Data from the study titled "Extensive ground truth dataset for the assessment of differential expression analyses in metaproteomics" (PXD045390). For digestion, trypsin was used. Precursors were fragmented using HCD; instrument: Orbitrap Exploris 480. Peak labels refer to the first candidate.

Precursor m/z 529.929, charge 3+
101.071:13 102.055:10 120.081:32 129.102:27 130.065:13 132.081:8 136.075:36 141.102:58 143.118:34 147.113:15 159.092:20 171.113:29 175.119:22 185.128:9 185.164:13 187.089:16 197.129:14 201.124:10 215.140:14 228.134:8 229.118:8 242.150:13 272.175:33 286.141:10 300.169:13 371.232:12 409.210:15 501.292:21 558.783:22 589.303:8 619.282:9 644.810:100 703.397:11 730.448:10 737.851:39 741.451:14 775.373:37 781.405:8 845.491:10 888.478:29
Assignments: 102.055: E immonium, 159.092: W immonium, 175.119: y1, 272.175: a2, 286.141: int(GDI), 300.169: b2, 409.210: y6^2, 558.783: y9^2, 589.303: y4, 644.810: y11^2, 737.851: y12^2
ID: LWGDIADLDEERR
ID confidence: firm
Alternative assignments: none
Chemical formula: C68H106N20O24 | Calculated monoisotopic mass: 1586.7689 Da | Bond coverage: 6 of 12 | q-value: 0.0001 | Residues the ladder does not order: G3-D4, I5-D7, L8-D9, E10-R12